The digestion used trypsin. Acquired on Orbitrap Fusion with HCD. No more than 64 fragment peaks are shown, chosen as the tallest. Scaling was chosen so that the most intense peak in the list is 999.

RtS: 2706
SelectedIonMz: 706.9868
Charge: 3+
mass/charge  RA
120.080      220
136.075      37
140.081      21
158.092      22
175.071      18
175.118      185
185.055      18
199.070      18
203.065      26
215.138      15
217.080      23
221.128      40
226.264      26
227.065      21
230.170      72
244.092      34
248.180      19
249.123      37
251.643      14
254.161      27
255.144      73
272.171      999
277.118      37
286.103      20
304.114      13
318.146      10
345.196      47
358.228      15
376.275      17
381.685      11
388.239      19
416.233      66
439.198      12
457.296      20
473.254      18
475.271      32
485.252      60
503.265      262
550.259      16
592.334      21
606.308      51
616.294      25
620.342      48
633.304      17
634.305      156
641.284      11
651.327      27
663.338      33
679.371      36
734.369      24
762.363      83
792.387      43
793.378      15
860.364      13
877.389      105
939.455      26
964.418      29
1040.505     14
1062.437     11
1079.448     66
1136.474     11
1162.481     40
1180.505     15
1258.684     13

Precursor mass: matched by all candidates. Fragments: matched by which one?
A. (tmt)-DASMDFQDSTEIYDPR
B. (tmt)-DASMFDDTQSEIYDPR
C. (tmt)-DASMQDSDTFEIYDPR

Best fit: C
Count of matched b and y ions: 9 for A, 9 for B and 16 for C.

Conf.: 99%
Annotation: 120.080 imm. F, 136.075 imm. Y, 158.092 y1-17, 175.071 internal DS-28, 175.118 y1, 185.055 internal DS-18, 199.070 internal DT-18, 203.065 internal DS, 217.080 internal DT, 221.128 internal TF-28, 230.170 whole tag, 244.092 internal QD, 249.123 internal TF, 254.161 y2-18, 255.144 y2-17, 272.171 y2, 277.118 internal FE, 286.103 internal SDT-18, 304.114 internal SDT, 345.196 b1, 388.239 a2, 416.233 b2, 475.271 a3, 485.252 b3-18, 503.265 b3, 550.259 y4, 606.308 a4, 616.294 b4-18, 634.305 b4, 663.338 y5, 734.369 a5, 762.363 b5, 792.387 y6, 860.364 b6-17, 877.389 b6, 939.455 y7, 964.418 b7, 1040.505 y8, 1079.448 b8, 1162.481 b9-18, 1180.505 b9